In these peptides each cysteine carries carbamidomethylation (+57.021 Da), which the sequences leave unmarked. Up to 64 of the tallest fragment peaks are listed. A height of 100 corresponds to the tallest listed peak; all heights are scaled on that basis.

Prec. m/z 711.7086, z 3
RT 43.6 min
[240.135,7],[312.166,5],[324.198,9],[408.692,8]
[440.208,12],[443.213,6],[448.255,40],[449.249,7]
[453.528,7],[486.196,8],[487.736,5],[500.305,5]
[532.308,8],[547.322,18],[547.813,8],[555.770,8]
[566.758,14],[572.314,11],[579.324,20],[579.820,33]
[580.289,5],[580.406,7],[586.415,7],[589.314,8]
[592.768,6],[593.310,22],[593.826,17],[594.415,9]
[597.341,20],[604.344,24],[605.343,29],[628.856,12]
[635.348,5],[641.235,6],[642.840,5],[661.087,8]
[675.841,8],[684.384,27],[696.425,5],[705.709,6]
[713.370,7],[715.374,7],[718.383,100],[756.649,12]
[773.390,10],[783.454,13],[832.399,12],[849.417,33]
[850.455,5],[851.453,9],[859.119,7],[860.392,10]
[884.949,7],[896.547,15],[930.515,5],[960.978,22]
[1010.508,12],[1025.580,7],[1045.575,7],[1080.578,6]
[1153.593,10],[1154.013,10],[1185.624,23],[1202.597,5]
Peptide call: LVDDKLVLECVMNGVTATR
Match probability: 0.99
Molecular formula: C90H157N25O30S2
Monoisotopic mass: 2132.0970 Da
Backbone bonds with an ion: 13 of 18
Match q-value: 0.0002
Observed mass: 2132.104 Da
What each peak is: b4 443.213, y4 448.255, y5 547.322, b10++ 593.310, y6 604.344, b11++ 642.840, y12++ 675.841, b6 684.384, prec-H2O+++ 705.709, y7 718.383, y14-NH3++ 773.390, b7 783.454, y8-NH3 832.399, y8 849.417, b16-H2O++ 884.949, b8 896.547, y17++ 960.978, y18++ 1010.508, b9 1025.580, b10 1185.624

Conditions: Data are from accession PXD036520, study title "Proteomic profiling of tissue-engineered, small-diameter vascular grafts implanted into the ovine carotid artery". The sample is from Ovis aries. Digest: trypsin. Analysis was carried out on timsTOF Pro.